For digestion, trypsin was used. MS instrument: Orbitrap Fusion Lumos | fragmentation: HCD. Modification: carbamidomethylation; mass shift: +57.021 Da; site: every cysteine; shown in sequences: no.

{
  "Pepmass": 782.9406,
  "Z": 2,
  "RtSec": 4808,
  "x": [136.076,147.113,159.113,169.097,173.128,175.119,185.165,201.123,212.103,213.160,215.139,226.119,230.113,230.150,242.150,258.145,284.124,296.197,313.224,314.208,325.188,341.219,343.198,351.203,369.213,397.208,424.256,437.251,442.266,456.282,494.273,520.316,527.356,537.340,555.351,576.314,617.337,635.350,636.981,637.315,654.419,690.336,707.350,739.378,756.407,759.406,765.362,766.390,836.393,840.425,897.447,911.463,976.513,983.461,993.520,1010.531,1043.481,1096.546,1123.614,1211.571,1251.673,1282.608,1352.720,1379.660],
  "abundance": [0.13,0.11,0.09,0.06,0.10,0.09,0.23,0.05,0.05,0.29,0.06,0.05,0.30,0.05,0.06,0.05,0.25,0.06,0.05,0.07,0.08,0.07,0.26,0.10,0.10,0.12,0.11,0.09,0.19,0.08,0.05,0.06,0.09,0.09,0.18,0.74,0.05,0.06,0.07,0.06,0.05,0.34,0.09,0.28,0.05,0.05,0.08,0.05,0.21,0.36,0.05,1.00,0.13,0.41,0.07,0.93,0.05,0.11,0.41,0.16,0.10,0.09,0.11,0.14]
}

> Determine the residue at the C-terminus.
Lysine, K.

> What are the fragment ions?
ion	m/z
imm Y	136.076
y1	147.113
a2	185.165
internal-TQ-H2O	212.103
b2	213.160
internal-LT	215.139
internal-PQ	226.119
internal-TQ	230.113
internal-QL	242.150
b3-H2O	296.197
b3	314.208
internal-LTQ-H2O	325.188
internal-QLV	341.219
internal-LTQ	343.198
y3	351.203
b4-H2O	424.256
b4	442.266
internal-LTQL	456.282
a5	527.356
b5-H2O	537.340
b5	555.351
y5	576.314
y11-H2O++	617.337
b6	654.419
y6	739.378
y7	840.425
y8	911.463
y9	1010.531
y10	1123.614
y11	1251.673
y12	1352.720

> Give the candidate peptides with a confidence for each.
{"VLTQLVATYPQGFK": 0.99}

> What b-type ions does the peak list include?
b2, b3, b4, b5 and b6.

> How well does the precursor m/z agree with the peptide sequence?
Referenced to the computed m/z of 782.9403, the error is +0.4 ppm.

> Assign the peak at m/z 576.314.
That peak, m/z 576.314, is y5: the last 5 residues (PQGFK), charge 1+.

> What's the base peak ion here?
The peak at m/z 911.463 is y8: the last 8 residues (ATYPQGFK), charge 1+.